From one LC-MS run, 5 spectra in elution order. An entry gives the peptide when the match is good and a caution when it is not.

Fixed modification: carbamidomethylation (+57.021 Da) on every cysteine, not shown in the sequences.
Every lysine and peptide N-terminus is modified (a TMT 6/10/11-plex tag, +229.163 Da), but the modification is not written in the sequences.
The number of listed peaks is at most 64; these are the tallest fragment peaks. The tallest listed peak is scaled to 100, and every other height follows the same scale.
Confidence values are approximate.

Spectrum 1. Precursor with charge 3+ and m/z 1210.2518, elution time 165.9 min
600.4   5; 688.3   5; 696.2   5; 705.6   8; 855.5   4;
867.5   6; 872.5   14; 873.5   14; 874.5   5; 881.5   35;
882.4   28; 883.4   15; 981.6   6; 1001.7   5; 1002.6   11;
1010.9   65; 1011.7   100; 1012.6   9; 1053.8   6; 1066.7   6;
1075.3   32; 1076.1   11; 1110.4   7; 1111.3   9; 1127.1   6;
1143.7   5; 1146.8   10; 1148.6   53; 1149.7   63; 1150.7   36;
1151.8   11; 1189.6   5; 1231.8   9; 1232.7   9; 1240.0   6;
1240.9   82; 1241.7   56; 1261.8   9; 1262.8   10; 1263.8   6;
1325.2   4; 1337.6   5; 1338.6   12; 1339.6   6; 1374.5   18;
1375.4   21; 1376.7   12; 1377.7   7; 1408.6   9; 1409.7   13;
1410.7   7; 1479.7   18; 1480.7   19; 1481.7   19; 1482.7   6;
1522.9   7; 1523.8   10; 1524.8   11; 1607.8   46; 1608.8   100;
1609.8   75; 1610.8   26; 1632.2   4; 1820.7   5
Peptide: LN(+0.98)SSGGGDSDM(+15.99)AAAQPGTEIFNLPAVTTSGSVSSR selected as M+1
Certainty: 45%
Runners-up: LNSSGGGDSDM(+15.99)AAAQPGTEIFN(+0.98)LPAVTTSGSVSSR selected as M+1 (35%); LNSSGGGDSDM(+15.99)AAAQ(+0.98)PGTEIFNLPAVTTSGSVSSR selected as M+1 (10%)
Measured neutral mass: 3627.734 Da (M+1 peak)
Labelled peaks for the leading candidate:
600.4   5 [n/a]; 688.3   5 [y14^2]; 696.2   5 [n/a]; 705.6   8 [b13^2]; 855.5   4 [n/a];
867.5   6 [n/a]; 872.5   14 [n/a]; 873.5   14 [n/a]; 874.5   5 [n/a]; 881.5   35 [y9];
882.4   28 [n/a]; 883.4   15 [n/a]; 981.6   6 [n/a]; 1001.7   5 [y20-18^2]; 1002.6   11 [n/a];
1010.9   65 [y20^2]; 1011.7   100 [n/a]; 1012.6   9 [n/a]; 1053.8   6 [n/a]; 1066.7   6 [n/a];
1075.3   32 [n/a]; 1076.1   11 [n/a]; 1110.4   7 [y22^2]; 1111.3   9 [n/a]; 1127.1   6 [b21^2];
1143.7   5 [n/a]; 1146.8   10 [n/a]; 1148.6   53 [y12]; 1149.7   63 [n/a]; 1150.7   36 [n/a];
1151.8   11 [n/a]; 1189.6   5 [n/a]; 1231.8   9 [b23-18^2]; 1232.7   9 [n/a]; 1240.0   6 [n/a];
1240.9   82 [b23^2]; 1241.7   56 [n/a]; 1261.8   9 [y13]; 1262.8   10 [n/a]; 1263.8   6 [n/a];
1325.2   4 [n/a]; 1337.6   5 [n/a]; 1338.6   12 [b12]; 1339.6   6 [b12 isotope]; 1374.5   18 [b26^2];
1375.4   21 [n/a]; 1376.7   12 [n/a]; 1377.7   7 [n/a]; 1408.6   9 [n/a]; 1409.7   13 [b13];
1410.7   7 [b13 isotope]; 1479.7   18 [n/a]; 1480.7   19 [b14]; 1481.7   19 [b14 isotope]; 1482.7   6 [n/a];
1522.9   7 [y15]; 1523.8   10 [n/a]; 1524.8   11 [n/a]; 1607.8   46 [n/a]; 1608.8   100 [b15];
1609.8   75 [b15 isotope]; 1610.8   26 [n/a]; 1632.2   4 [n/a]; 1820.7   5 [n/a]

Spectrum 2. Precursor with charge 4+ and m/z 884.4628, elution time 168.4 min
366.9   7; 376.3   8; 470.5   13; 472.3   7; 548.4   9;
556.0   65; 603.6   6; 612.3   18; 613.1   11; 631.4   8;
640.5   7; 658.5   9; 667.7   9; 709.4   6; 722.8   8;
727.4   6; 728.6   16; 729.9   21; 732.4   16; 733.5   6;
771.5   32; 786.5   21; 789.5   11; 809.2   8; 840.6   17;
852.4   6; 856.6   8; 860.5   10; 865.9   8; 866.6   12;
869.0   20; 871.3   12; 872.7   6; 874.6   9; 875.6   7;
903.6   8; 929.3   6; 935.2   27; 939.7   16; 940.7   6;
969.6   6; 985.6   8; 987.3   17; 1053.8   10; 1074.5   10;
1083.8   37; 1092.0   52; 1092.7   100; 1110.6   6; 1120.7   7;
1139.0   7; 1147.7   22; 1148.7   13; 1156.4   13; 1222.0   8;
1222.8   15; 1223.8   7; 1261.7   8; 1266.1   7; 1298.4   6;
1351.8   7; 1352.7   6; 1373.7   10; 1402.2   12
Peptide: ELPASLVNGLQPLPAHQENGFSTN(+0.98)GPSGDK selected as M+1
Certainty: 50%
Runners-up: ELPASLVNGLQPLPAHQEN(+0.98)GFSTNGPSGDK selected as M+1 (35%); something unlisted (15%)
Measured neutral mass: 3533.822 Da (M+1 peak)
Labelled peaks for the leading candidate:
366.9   7 [y5^2]; 376.3   8 [y1]; 470.5   13 [b7^2]; 472.3   7 [b2]; 548.4   9 [y3];
556.0   65 [b9^2]; 603.6   6 [n/a]; 612.3   18 [n/a]; 613.1   11 [n/a]; 631.4   8 [n/a];
640.5   7 [b4]; 658.5   9 [y17^3]; 667.7   9 [n/a]; 709.4   6 [b5-18]; 722.8   8 [n/a];
727.4   6 [b5]; 728.6   16 [y19^3]; 729.9   21 [n/a]; 732.4   16 [y5]; 733.5   6 [y5 isotope];
771.5   32 [y20^3 or y6-18]; 786.5   21 [n/a]; 789.5   11 [y6]; 809.2   8 [n/a]; 840.6   17 [b6];
852.4   6 [n/a]; 856.6   8 [b15-18^2]; 860.5   10 [n/a]; 865.9   8 [b15^2 or y23^3]; 866.6   12 [n/a];
869.0   20 [n/a]; 871.3   12 [n/a]; 872.7   6 [n/a]; 874.6   9 [n/a]; 875.6   7 [n/a];
903.6   8 [n/a]; 929.3   6 [n/a]; 935.2   27 [n/a]; 939.7   16 [b7]; 940.7   6 [b7 isotope];
969.6   6 [n/a]; 985.6   8 [n/a]; 987.3   17 [y17^2]; 1053.8   10 [b18-18^2 or b8]; 1074.5   10 [y9-18];
1083.8   37 [n/a]; 1092.0   52 [y19^2]; 1092.7   100 [y9]; 1110.6   6 [n/a]; 1120.7   7 [n/a];
1139.0   7 [n/a]; 1147.7   22 [n/a]; 1148.7   13 [n/a]; 1156.4   13 [y20^2]; 1222.0   8 [n/a];
1222.8   15 [n/a]; 1223.8   7 [n/a]; 1261.7   8 [n/a]; 1266.1   7 [n/a]; 1298.4   6 [y23^2];
1351.8   7 [b11]; 1352.7   6 [b11 isotope]; 1373.7   10 [b24^2]; 1402.2   12 [b25^2]

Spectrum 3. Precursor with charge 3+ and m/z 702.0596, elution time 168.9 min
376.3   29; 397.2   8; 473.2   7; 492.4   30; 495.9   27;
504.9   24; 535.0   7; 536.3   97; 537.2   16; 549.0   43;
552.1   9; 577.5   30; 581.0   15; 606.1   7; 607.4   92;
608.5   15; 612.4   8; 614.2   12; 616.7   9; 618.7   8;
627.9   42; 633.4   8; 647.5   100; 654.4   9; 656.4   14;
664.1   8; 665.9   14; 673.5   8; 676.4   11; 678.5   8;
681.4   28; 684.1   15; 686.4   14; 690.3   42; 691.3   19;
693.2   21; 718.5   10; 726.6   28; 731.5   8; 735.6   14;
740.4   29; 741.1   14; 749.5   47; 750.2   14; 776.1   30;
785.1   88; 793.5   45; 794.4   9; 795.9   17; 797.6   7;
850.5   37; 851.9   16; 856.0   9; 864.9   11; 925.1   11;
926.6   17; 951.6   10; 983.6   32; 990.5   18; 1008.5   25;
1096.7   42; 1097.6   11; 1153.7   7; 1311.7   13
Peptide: VLINGAEGIGTGWACK
Certainty: 99%
Precursor error: +0.8 ppm
Matched intensity: 75%
Backbone bonds with an ion: 12 of 15
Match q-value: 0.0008
Measured neutral mass: 2103.157 Da
Order not shown by the fragments: V1-N4
Labelled peaks:
376.3   29 [y1]; 397.2   8 [y4^2]; 473.2   7 [n/a]; 492.4   30 [b8^2]; 495.9   27 [n/a];
504.9   24 [y7^2]; 535.0   7 [n/a]; 536.3   97 [y2]; 537.2   16 [y2 isotope]; 549.0   43 [b9^2];
552.1   9 [n/a]; 577.5   30 [b10^2]; 581.0   15 [y9-18^2]; 606.1   7 [n/a]; 607.4   92 [y3];
608.5   15 [y3 isotope]; 612.4   8 [n/a]; 614.2   12 [n/a]; 616.7   9 [n/a]; 618.7   8 [n/a];
627.9   42 [b11^2]; 633.4   8 [n/a]; 647.5   100 [b12-18^2]; 654.4   9 [y10^2]; 656.4   14 [b12^2];
664.1   8 [n/a]; 665.9   14 [n/a]; 673.5   8 [n/a]; 676.4   11 [n/a]; 678.5   8 [n/a];
681.4   28 [n/a]; 684.1   15 [n/a]; 686.4   14 [n/a]; 690.3   42 [y11^2]; 691.3   19 [n/a];
693.2   21 [n/a]; 718.5   10 [y12^2]; 726.6   28 [b5]; 731.5   8 [n/a]; 735.6   14 [n/a];
740.4   29 [b13-18^2]; 741.1   14 [n/a]; 749.5   47 [b13^2]; 750.2   14 [n/a]; 776.1   30 [n/a];
785.1   88 [b14^2]; 793.5   45 [y4]; 794.4   9 [y4 isotope]; 795.9   17 [n/a]; 797.6   7 [b6];
850.5   37 [y5]; 851.9   16 [n/a]; 856.0   9 [b15-18^2]; 864.9   11 [b15^2]; 925.1   11 [n/a];
926.6   17 [b7]; 951.6   10 [y6]; 983.6   32 [b8]; 990.5   18 [y7-18]; 1008.5   25 [y7];
1096.7   42 [b9]; 1097.6   11 [b9 isotope]; 1153.7   7 [b10]; 1311.7   13 [b12]

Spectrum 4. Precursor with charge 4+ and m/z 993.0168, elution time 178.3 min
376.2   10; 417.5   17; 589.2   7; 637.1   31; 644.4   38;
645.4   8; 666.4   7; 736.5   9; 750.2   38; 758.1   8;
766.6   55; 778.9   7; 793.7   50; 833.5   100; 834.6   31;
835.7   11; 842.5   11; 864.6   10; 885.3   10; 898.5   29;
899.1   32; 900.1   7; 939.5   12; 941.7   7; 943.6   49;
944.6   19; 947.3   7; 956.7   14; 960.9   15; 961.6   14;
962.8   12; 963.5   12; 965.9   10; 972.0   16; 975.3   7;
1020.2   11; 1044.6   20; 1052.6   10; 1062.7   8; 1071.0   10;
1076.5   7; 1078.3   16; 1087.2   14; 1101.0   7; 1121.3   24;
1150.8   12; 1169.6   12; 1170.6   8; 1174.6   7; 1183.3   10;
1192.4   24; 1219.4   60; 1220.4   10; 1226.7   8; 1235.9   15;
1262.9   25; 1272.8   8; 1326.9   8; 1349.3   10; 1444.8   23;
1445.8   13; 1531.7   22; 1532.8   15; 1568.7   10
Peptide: AM(+15.99)PVPTTPEFQSPVTTDQPISPEPITQPSCIK selected as M+1
Certainty: 90%
Matched intensity: 75%
Backbone bonds with an ion: 19 of 31
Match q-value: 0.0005
Measured neutral mass: 3968.038 Da (M+1 peak)
Order not shown by the fragments: A1-V4, P5-T6, P8-E9, P13-V14, D17-Q18, P19-I20, P22-E23, P24-I25, S29-I31
Labelled peaks:
376.2   10 [y1]; 417.5   17 [y5^2]; 589.2   7 [n/a]; 637.1   31 [y9^2]; 644.4   38 [b4];
645.4   8 [b4 isotope]; 666.4   7 [n/a]; 736.5   9 [y4]; 750.2   38 [y11^2]; 758.1   8 [n/a];
766.6   55 [b12^2]; 778.9   7 [n/a]; 793.7   50 [y12^2]; 833.5   100 [y5]; 834.6   31 [y5 isotope];
835.7   11 [n/a]; 842.5   11 [b6]; 864.6   10 [b14^2]; 885.3   10 [n/a]; 898.5   29 [y14^2];
899.1   32 [n/a]; 900.1   7 [n/a]; 939.5   12 [n/a]; 941.7   7 [n/a]; 943.6   49 [b7];
944.6   19 [n/a]; 947.3   7 [n/a]; 956.7   14 [b16-18^2]; 960.9   15 [n/a]; 961.6   14 [y6];
962.8   12 [n/a]; 963.5   12 [n/a]; 965.9   10 [b16^2]; 972.0   16 [n/a]; 975.3   7 [n/a];
1020.2   11 [y16^2]; 1044.6   20 [y7-18]; 1052.6   10 [n/a]; 1062.7   8 [y7]; 1071.0   10 [y17^2];
1076.5   7 [n/a]; 1078.3   16 [n/a]; 1087.2   14 [b18^2]; 1101.0   7 [n/a]; 1121.3   24 [y18^2];
1150.8   12 [n/a]; 1169.6   12 [b9]; 1170.6   8 [n/a]; 1174.6   7 [n/a]; 1183.3   10 [b20-18^2];
1192.4   24 [b20^2]; 1219.4   60 [y20^2]; 1220.4   10 [n/a]; 1226.7   8 [b21-18^2]; 1235.9   15 [b21^2];
1262.9   25 [y21^2]; 1272.8   8 [y9]; 1326.9   8 [y22^2]; 1349.3   10 [n/a]; 1444.8   23 [b11];
1445.8   13 [b11 isotope]; 1531.7   22 [b12]; 1532.8   15 [b12 isotope]; 1568.7   10 [b27^2 or y12-17]

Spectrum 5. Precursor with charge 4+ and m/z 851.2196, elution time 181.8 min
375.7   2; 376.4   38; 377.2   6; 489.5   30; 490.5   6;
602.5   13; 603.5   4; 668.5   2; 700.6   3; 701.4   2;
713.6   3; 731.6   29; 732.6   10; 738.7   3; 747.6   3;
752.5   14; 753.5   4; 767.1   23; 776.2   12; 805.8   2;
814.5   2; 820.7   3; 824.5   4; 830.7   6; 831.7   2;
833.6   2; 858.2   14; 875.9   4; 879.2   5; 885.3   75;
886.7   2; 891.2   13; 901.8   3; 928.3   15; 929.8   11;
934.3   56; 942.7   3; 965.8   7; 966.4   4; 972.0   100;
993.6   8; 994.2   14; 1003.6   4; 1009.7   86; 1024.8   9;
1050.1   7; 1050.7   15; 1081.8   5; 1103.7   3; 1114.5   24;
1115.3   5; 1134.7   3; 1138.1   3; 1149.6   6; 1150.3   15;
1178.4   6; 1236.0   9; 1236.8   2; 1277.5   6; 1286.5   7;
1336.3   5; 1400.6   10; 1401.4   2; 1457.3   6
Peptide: NYSGTPPPALHEGPPLQLQAGDTVELLK selected as M+1
Certainty: 75%
Runners-up: N(+0.98)YSGTPPPALHEGPPLQLQAGDTVELLK (15%)
A deamidated peptide is hard to tell from a heavier isotope of the unmodified one.
Measured neutral mass: 3400.849 Da (M+1 peak)
Labelled peaks for the leading candidate:
375.7   2 [n/a]; 376.4   38 [y1]; 377.2   6 [y1 isotope]; 489.5   30 [y2]; 490.5   6 [y2 isotope];
602.5   13 [y3]; 603.5   4 [y3 isotope]; 668.5   2 [n/a]; 700.6   3 [n/a]; 701.4   2 [n/a];
713.6   3 [y4-18]; 731.6   29 [y4]; 732.6   10 [y4 isotope]; 738.7   3 [n/a]; 747.6   3 [b12^2];
752.5   14 [b5]; 753.5   4 [b5 isotope]; 767.1   23 [n/a]; 776.2   12 [b13^2]; 805.8   2 [n/a];
814.5   2 [n/a]; 820.7   3 [n/a]; 824.5   4 [b14^2]; 830.7   6 [y5]; 831.7   2 [y5 isotope];
833.6   2 [n/a]; 858.2   14 [n/a]; 875.9   4 [n/a]; 879.2   5 [n/a]; 885.3   75 [n/a];
886.7   2 [n/a]; 891.2   13 [n/a]; 901.8   3 [n/a]; 928.3   15 [n/a]; 929.8   11 [b16^2];
934.3   56 [n/a]; 942.7   3 [n/a]; 965.8   7 [n/a]; 966.4   4 [n/a]; 972.0   100 [n/a];
993.6   8 [b17^2]; 994.2   14 [n/a]; 1003.6   4 [n/a]; 1009.7   86 [n/a]; 1024.8   9 [n/a];
1050.1   7 [b18^2]; 1050.7   15 [n/a]; 1081.8   5 [n/a]; 1103.7   3 [y8]; 1114.5   24 [n/a];
1115.3   5 [n/a]; 1134.7   3 [n/a]; 1138.1   3 [n/a]; 1149.6   6 [b20^2]; 1150.3   15 [n/a];
1178.4   6 [b21^2]; 1236.0   9 [b22^2]; 1236.8   2 [n/a]; 1277.5   6 [n/a]; 1286.5   7 [n/a];
1336.3   5 [n/a]; 1400.6   10 [b25^2]; 1401.4   2 [n/a]; 1457.3   6 [n/a]

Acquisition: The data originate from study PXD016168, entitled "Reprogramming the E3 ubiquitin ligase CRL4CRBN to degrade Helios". This one is from Homo sapiens. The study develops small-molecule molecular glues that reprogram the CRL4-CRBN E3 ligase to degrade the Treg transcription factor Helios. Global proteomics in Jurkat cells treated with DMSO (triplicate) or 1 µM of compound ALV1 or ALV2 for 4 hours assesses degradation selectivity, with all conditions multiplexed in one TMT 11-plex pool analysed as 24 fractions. Experimental condition: run type: fraction series; strain: Jurkat; material: cells; health: T-cell acute lymphoblastic leukemia cell line; time: 4 hours; tmt channels: vehicle (DMSO) x3, ALV1 1 µM, ALV2 1 µM; fraction: 24. The sample was digested using trypsin. For these measurements the instrument was Orbitrap Fusion Lumos and fragmentation was done by CID. Expect fragment mass errors of up to 0.5 m/z.